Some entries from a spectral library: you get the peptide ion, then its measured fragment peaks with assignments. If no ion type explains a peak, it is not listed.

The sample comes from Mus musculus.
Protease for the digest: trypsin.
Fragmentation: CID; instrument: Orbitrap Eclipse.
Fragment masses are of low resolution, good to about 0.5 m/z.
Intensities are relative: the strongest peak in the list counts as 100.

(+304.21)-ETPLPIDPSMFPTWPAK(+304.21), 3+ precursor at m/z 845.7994
mass=310.13;height=3 y3 2+|mass=451.29;height=3 y1|mass=502.52;height=22 y6 2+|mass=522.37;height=2 y2|mass=619.36;height=80 y3|mass=620.40;height=36 y3 isotope|
mass=684.27;height=8 b10-H2O 2+|mass=684.89;height=11 y9 2+|mass=693.60;height=6 b10 2+|mass=733.52;height=9 y10 2+|mass=745.44;height=14 b4|mass=767.22;height=30 b11 2+|
mass=788.35;height=3 y4-NH3|mass=789.42;height=2 y4-NH3 isotope|mass=791.34;height=2 y11 2+|mass=805.57;height=2 y4|mass=806.61;height=3 b12-H2O 2+|mass=950.35;height=100 b14-H2O 2+|
mass=955.58;height=7 b6|mass=956.45;height=4 b6 isotope|mass=959.48;height=17 b14 2+|mass=1003.53;height=28 y6|mass=1004.53;height=18 y6 isotope|mass=1070.55;height=16 b7|
mass=1071.54;height=9 b7 isotope|mass=1150.54;height=5 y7|mass=1151.46;height=3 y7 isotope|mass=1532.74;height=15 b11|mass=1533.76;height=14 b11 isotope
Estimated confidence: very strong, 99%

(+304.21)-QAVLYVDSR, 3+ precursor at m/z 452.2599
mass=135.99;height=7 immonium Y|mass=175.11;height=11 y1|mass=262.05;height=11 y2|mass=320.21;height=54 y5 2+|mass=358.82;height=93 b4 2+|mass=376.89;height=100 y6 2+|
mass=440.43;height=80 b5 2+|mass=476.22;height=51 y4 or a2|mass=489.92;height=30 b6 2+|mass=504.49;height=51 b2|mass=603.54;height=94 b3|mass=639.31;height=78 y5|
mass=640.33;height=18 y5 isotope|mass=716.52;height=58 b4|mass=752.38;height=64 y6|mass=753.39;height=14 y6 isotope
Estimated confidence: very strong, 99%

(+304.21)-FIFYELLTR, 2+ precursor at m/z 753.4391
mass=259.12;height=18 y2-NH3|mass=502.25;height=18 y4|mass=565.50;height=21 b2|mass=712.37;height=38 b3|mass=744.36;height=17 p-H2O 2+|mass=794.64;height=23 y6|
mass=875.32;height=28 b4|mass=941.44;height=13 y7|mass=1004.33;height=100 b5|mass=1054.56;height=66 y8|mass=1117.51;height=17 b6
Estimated confidence: very strong, 99%

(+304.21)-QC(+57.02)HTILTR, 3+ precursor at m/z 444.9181
mass=365.77;height=6 b3 2+|mass=389.29;height=4 y3|mass=416.24;height=15 b4 2+|mass=433.41;height=12 b1|mass=439.00;height=100 p-H2O 3+|mass=502.45;height=9 y4|
mass=503.39;height=1 y4 isotope|mass=593.26;height=7 b2|mass=603.42;height=14 y5|mass=604.35;height=4 y5 isotope
Estimated confidence: very strong, 99%